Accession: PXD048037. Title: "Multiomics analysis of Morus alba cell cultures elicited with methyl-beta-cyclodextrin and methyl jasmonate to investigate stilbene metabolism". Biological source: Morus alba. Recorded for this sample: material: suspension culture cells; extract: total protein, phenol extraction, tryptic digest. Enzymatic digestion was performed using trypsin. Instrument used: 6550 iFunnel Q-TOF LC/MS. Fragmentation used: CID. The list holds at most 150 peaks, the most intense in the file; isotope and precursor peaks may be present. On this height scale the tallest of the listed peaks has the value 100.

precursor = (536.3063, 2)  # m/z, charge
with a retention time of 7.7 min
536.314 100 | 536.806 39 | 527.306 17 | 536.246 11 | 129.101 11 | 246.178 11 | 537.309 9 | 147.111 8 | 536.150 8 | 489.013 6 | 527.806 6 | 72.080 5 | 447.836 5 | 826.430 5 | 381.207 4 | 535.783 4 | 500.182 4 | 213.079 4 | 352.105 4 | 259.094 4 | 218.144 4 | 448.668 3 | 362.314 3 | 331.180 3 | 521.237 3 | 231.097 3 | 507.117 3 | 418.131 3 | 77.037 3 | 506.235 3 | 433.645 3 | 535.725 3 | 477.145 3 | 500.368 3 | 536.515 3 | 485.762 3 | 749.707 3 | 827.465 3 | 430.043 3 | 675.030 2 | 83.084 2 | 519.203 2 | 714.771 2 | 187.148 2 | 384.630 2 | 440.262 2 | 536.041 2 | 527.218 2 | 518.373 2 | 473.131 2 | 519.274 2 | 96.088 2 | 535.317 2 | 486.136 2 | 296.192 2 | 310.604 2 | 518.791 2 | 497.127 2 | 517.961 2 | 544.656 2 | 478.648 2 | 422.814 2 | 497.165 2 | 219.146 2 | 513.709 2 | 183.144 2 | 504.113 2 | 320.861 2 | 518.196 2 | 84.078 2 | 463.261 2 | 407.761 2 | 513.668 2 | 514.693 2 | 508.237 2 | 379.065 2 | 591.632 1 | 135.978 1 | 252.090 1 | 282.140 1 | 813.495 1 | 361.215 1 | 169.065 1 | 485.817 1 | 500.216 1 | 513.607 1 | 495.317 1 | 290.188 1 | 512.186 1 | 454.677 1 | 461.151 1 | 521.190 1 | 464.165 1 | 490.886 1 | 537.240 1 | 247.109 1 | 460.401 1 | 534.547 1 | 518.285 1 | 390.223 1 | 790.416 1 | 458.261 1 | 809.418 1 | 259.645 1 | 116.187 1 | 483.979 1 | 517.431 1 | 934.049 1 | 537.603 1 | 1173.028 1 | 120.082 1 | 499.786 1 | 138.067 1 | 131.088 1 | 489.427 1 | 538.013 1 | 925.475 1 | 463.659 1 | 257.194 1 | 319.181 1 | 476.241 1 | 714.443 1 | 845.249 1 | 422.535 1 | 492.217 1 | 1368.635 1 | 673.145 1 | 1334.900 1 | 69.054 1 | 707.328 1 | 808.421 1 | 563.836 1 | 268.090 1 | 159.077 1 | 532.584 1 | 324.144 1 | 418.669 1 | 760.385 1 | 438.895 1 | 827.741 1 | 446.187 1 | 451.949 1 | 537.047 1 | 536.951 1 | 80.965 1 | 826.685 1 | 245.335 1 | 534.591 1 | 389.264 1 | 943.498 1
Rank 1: EEVKKPDVK (confidence 0.90)
Modifications: none
Calculated monoisotopic mass: 1070.5972 Da
Error: +0.8 ppm
Intensity explained: 17%
Bond coverage: 6 of 8
Protein match: SHSP domain-containing protein (L484_006026, W9QE87)
Observed mass: 1070.598 Da
Order not fixed by the main ion series: none
Fragment annotation: 72.080 [imm(V)]; 129.101 [y1-H2O]; 147.111 [y1]; 231.097 [a2]; 246.178 [y2]; 259.094 [b2]; 361.215 [y3]; 458.261 [y4]; 463.261 [b8++]; 527.306 [prec-H2O++]; 527.806 [prec-H2O++ iso1]; 714.443 [y6]; 808.421 [b7-H2O]; 809.418 [b7-NH3]; 826.430 [b7]